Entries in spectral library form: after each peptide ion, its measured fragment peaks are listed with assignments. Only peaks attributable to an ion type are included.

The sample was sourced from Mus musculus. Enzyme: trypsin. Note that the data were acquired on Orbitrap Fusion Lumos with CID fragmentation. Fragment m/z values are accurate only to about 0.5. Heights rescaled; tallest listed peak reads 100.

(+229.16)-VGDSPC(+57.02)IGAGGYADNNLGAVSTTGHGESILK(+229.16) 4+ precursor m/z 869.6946
489.40 9 y2
572.31 31 b10^2
588.29 10 b4
600.90 41 b11^2
729.62 9 y12^2
840.22 35 y24^3
845.52 24 b6
849.92 14 y15^2
906.95 15 y16^2
958.58 20 b7
1010.12 18 b19^2
1015.58 11 b8
1021.31 57 y18^2
1057.14 100 y19^2
1059.61 9 b20^2
1086.51 15 b9
1087.58 9 b9 isotope
1138.76 38 y20^2
1195.41 33 y22^2 or b23-H2O^2
1200.61 11 b11
1259.78 24 y24^2
Confidence: very strong

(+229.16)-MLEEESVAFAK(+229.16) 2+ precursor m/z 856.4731
333.13 13 a1
361.31 29 b1
376.26 43 y1
446.32 7 a2
447.40 56 y2
474.28 33 b2
555.45 19 y8^2
575.26 6 a3
594.36 61 y3
603.32 53 b3
604.14 4 b3 isotope
665.33 100 y4
666.30 7 y4 isotope
704.40 13 a4
732.32 60 b4
733.30 5 b4 isotope
764.54 26 y5
833.49 21 y6-H2O or a5
847.43 57 p-H2O^2
851.30 10 y6
861.31 18 b5
930.28 9 b6-H2O
948.57 53 b6
962.73 5 y7-H2O
980.47 45 y7
981.42 5 y7 isotope
1029.49 40 b7-H2O
1030.62 8 b7-H2O isotope
1047.60 54 b7
1109.60 63 y8
1118.51 74 b8
1119.53 5 b8 isotope
1238.70 57 y9
1265.77 38 b9
1336.82 35 b10
1351.78 42 y10
1352.62 11 y10 isotope
Confidence: very strong

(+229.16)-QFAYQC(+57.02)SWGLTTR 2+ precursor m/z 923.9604
330.20 14 a1
358.25 44 b1
377.30 6 y3
477.19 13 a2
505.34 45 b2
547.32 13 y5
576.26 45 b3
711.35 11 a4
733.32 15 y6
739.35 35 b4
740.53 5 b4 isotope
820.42 18 y7
839.38 6 a5
867.40 32 b5
915.25 91 p-H2O^2
980.40 31 y8
1027.52 22 b6
1090.38 7 y9-H2O
1096.61 7 b7-H2O
1108.51 31 y9
1109.63 5 y9 isotope
1114.53 21 b7
1271.63 66 y10
1272.78 14 y10 isotope
1282.47 6 b8-H2O
1300.55 17 b8
1342.70 73 y11
1343.77 12 y11 isotope
1442.77 7 a10
1470.73 27 b10
1489.75 100 y12
1490.74 30 y12 isotope
Confidence: very strong